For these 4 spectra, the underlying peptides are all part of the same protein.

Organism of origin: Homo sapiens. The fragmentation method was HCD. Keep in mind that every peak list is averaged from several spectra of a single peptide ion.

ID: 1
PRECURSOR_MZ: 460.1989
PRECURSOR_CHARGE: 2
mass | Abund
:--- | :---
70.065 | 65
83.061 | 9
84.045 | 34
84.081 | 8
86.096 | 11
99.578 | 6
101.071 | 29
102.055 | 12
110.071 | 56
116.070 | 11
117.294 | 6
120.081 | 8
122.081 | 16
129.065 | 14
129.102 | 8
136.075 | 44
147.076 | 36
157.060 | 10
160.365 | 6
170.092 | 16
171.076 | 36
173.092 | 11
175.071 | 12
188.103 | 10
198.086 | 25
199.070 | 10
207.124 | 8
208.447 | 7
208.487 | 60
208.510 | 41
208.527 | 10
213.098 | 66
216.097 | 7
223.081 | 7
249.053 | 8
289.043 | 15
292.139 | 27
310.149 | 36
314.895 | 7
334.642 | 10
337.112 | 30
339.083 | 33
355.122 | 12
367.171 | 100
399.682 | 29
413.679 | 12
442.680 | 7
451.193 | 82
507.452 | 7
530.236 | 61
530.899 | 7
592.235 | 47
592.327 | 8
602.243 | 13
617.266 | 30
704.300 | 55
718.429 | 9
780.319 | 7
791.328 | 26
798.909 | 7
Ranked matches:
1. QSSSYGPHG [0.99]
Marked peaks: 70.065 is immonium P, 84.045 is immonium Q-NH3, 101.071 is a1, 110.071 is immonium H, 136.075 is immonium Y, 147.076 is int(SS-CO), 157.060 is int(SS-H2O), 175.071 is int(SS), 188.103 is a2, 198.086 is b2-H2O, 199.070 is b2-NH3, 213.098 is y2, 216.097 is b2, 292.139 is y3-H2O, 310.149 is y3, 367.171 is y4, 413.679 is b8-H2O++, 451.193 is prec-H2O++, 530.236 is y5, 592.235 is b6-H2O, 617.266 is y6, 704.300 is y7, 791.328 is y8

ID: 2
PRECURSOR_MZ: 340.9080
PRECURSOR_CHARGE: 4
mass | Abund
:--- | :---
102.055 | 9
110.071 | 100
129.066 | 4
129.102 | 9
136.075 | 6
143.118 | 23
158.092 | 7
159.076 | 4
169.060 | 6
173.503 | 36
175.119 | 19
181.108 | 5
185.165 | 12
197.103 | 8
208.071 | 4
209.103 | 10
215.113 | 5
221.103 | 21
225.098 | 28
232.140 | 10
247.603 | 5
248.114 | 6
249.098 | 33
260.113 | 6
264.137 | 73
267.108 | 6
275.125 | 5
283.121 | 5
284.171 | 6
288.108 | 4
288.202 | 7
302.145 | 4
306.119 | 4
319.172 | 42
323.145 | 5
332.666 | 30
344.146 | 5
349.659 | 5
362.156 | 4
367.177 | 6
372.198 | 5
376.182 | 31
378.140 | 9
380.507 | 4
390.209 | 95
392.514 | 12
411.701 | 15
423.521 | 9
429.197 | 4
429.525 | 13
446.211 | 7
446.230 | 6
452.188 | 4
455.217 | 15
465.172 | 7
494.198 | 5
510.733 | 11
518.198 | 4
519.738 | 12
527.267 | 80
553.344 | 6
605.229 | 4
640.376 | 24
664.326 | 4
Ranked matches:
1. GQHESASHHASGR [0.99]
Marked peaks: 102.055 is immonium E, 110.071 is immonium H, 158.092 is a2, 159.076 is int(SA), 169.060 is b2-NH3, 175.119 is y1, 181.108 is int(HA-CO), 197.103 is int(SH-CO), 209.103 is int(HA), 215.113 is y2-NH3, 225.098 is int(SH), 232.140 is y2, 249.098 is int(HE-H2O), 264.137 is y5++, 267.108 is int(HE), 275.125 is int(HH), 302.145 is y3-NH3, 306.119 is b3-NH3, 319.172 is y3, 323.145 is b3, 332.666 is y6++, 344.146 is int(SHH-H2O), 362.156 is int(SHH), 367.177 is y7-H2O++, 372.198 is y4-H2O, 376.182 is y7++, 390.209 is y4, 392.514 is y11+++, 411.701 is y8++, 446.211 is y9-H2O++, 452.188 is b4, 455.217 is y9++, 510.733 is y10-H2O++, 519.738 is y10++, 527.267 is y5, 664.326 is y6

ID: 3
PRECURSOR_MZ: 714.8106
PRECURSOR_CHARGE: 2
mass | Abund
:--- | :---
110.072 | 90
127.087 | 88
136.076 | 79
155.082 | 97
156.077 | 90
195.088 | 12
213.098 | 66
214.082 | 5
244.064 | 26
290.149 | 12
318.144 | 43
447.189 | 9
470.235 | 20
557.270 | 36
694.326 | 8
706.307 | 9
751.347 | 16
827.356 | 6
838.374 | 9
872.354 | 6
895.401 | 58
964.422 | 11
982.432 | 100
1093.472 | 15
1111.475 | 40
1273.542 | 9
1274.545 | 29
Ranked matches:
1. GPYESGSGHSSGLGH [0.99]
Marked peaks: 110.072 is immonium H, 127.087 is a2, 136.076 is immonium Y, 155.082 is b2, 156.077 is y1, 195.088 is y2-H2O, 213.098 is y2, 290.149 is a3, 318.144 is b3, 447.189 is b4, 470.235 is y5, 557.270 is y6, 694.326 is y7, 751.347 is y8, 838.374 is y9, 872.354 is b9, 895.401 is y10, 964.422 is y11-H2O, 982.432 is y11, 1093.472 is y12-H2O, 1111.475 is y12, 1273.542 is b14, 1274.545 is y13

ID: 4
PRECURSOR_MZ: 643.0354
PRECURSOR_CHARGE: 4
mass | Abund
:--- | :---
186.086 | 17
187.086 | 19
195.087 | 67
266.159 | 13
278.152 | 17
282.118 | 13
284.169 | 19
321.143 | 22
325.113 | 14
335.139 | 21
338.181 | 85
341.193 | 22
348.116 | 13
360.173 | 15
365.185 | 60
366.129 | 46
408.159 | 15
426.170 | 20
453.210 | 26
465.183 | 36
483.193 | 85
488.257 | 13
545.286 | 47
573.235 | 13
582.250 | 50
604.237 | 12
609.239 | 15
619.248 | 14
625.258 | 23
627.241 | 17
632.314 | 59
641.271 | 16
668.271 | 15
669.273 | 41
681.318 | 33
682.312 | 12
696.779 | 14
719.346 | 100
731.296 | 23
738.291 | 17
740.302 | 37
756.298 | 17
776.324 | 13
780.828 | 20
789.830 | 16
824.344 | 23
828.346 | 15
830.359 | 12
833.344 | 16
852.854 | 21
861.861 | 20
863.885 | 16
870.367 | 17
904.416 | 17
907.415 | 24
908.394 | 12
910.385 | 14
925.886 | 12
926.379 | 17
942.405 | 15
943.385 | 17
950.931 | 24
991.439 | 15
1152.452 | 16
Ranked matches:
1. HGSGSGWSSSNGPHGSVSGQSSGFGHK [0.99]
Marked peaks: 186.086 is int(GQ), 195.087 is b2, 266.159 is y2-H2O, 282.118 is b3, 284.169 is y2, 335.139 is b7++, 341.193 is y3, 360.173 is y7++, 408.159 is b5-H2O, 426.170 is b5, 465.183 is b6-H2O, 483.193 is b6, 488.257 is y4, 545.286 is y5, 632.314 is y6, 641.271 is a7, 668.271 is b14++, 669.273 is b7, 696.779 is b15++, 719.346 is y7, 731.296 is b16-H2O++, 738.291 is b8-H2O, 740.302 is b16++, 756.298 is b8, 780.828 is b17-H2O++, 789.830 is b17++, 824.344 is b18-H2O++, 830.359 is y8-NH3, 833.344 is b18++, 852.854 is b19-H2O++, 861.861 is b19++, 863.885 is y18++, 904.416 is y9, 907.415 is y19++, 925.886 is b20++, 926.379 is b20++ isotope, 942.405 is y20-NH3++, 950.931 is y20++, 991.439 is y10

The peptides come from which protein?
Hornerin (HRNR, Q86YZ3).